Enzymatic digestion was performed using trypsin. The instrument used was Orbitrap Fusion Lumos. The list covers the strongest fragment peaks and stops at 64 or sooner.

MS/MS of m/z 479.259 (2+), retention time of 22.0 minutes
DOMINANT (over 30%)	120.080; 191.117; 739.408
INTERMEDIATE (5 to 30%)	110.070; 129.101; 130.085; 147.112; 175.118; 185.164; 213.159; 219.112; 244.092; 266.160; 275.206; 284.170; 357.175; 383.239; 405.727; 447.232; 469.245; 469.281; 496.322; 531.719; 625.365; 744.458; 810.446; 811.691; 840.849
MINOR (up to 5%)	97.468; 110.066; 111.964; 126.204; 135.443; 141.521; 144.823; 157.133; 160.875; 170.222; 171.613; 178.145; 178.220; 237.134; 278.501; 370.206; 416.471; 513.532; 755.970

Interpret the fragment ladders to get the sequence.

The precursor is at m/z 479.259, its charge is 2+, and its neutral mass is 956.503 Da.

Reading the y ions from the C-terminus, with water plus a proton (19.018) as the start:
y1 147.112: +128.094 = K
y2 284.170: +137.058 = H
y3 383.239: +99.069 = V
y4 496.322: +113.083 = L/I
y5 625.365: +129.043 = E
y6 739.408: +114.043 = N
y7 810.446: +71.038 = A
Gap from the last y ion to MH+: 147.06 = F

For the matched peptide, FANEIVHK, the calculated mass is 956.508 Da. The ladders do not distinguish L from I.

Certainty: confident, 99%
Fragment assignments: 147.112: y1; 284.170: y2; 383.239: y3; 496.322: y4; 625.365: y5; 739.408: y6; 370.206: y6^2+; 810.446: y7; 405.727: y7^2+; 219.112: b2; 129.101: y1-H2O; 130.085: y1-NH3; 266.160: y2-H2O; 191.117: a2; 185.164: int. IV-CO; 213.159: int. IV; 237.134: int. VH; 244.092: int. NE; 357.175: int. NEI; 110.070: immonium H; 120.080: immonium F